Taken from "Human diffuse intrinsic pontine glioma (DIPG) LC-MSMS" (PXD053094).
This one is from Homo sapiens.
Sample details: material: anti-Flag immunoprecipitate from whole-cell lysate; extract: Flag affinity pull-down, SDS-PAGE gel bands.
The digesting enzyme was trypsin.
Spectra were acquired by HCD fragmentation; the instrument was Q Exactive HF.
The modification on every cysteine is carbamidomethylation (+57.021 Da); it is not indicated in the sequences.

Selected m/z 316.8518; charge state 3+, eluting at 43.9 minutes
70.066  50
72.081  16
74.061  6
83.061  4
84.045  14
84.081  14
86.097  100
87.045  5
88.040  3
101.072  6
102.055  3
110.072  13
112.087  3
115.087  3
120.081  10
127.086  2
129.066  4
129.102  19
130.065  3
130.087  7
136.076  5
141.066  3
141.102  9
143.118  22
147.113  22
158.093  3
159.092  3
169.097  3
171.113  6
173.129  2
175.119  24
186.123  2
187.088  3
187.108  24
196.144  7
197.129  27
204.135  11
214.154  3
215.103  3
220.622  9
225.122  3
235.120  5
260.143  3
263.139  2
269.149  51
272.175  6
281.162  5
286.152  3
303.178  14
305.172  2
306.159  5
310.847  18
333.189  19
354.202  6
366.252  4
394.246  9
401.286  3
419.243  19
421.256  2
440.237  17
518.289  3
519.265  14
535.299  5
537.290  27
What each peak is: 175.119 (y(1)) | 303.178 (y(2)) | 440.237 (y(3)) | 220.622 (y(3)++) | 537.290 (y(4)) | 269.149 (y(4)++) | 354.202 (y(6)++) | 158.093 (y(1)-NH3) | 286.152 (y(2)-NH3) | 225.122 (b(2)-NH3) | 281.162 (b(3)-H2O) | 394.246 (b(4)-H2O) | 101.072 (a(1)) | 214.154 (a(2)) | 310.847 (prec-H2O+++) | 143.118 (internal LG-CO) | 171.113 (internal LG) | 235.120 (internal PH) | 70.066 (P immonium) | 84.045 (Q-NH3 immonium) | 86.097 (L/I immonium) | 110.072 (H immonium) | 112.087 (R-NH3 immonium)
Likeliest peptide: QLGLPHQR
Estimated confidence: firm
Competing matches: none in contention
Modifications: none; Precursor mass error: +3.7 ppm; Intensity explained: 57%; Bonds covered: 5 of 7; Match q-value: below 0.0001; From protein: Probable ATP-dependent RNA helicase DDX27 (DDX27, Q96GQ7); Residues: 743-750